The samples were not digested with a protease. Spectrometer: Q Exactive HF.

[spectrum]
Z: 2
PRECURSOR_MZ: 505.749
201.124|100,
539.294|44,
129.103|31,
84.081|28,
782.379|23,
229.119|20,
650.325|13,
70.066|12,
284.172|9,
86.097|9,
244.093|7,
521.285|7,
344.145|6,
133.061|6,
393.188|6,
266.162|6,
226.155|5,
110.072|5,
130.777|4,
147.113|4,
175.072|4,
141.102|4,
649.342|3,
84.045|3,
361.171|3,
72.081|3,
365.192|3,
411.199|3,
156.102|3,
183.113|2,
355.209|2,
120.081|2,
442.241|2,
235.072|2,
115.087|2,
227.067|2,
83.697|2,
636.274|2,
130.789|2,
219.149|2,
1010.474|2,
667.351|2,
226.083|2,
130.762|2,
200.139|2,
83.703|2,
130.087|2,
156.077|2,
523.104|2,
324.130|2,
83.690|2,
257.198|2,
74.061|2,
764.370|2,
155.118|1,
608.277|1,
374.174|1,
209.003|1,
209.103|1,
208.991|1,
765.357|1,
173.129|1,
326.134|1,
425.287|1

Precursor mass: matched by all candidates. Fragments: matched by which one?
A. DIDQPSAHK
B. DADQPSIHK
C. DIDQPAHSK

Option A.

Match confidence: 99%
Fragment ions:
147.113,y1
284.172,y2
355.209,y3
442.241,y4
539.294,y5
667.351,y6
782.379,y7
229.119,b2
344.145,b3
129.103,y1-H2O
130.087,y1-NH3
266.162,y2-H2O
521.285,y5-H2O
649.342,y6-H2O
650.325,y6-NH3
764.370,y7-H2O
765.357,y7-NH3
326.134,b3-H2O
201.124,a2
209.103,AH internal
244.093,DQ internal
393.188,PSAH internal
70.066,P immonium
84.045,Q-NH3 immonium
84.081,K-NH3 immonium
86.097,L/I immonium
110.072,H immonium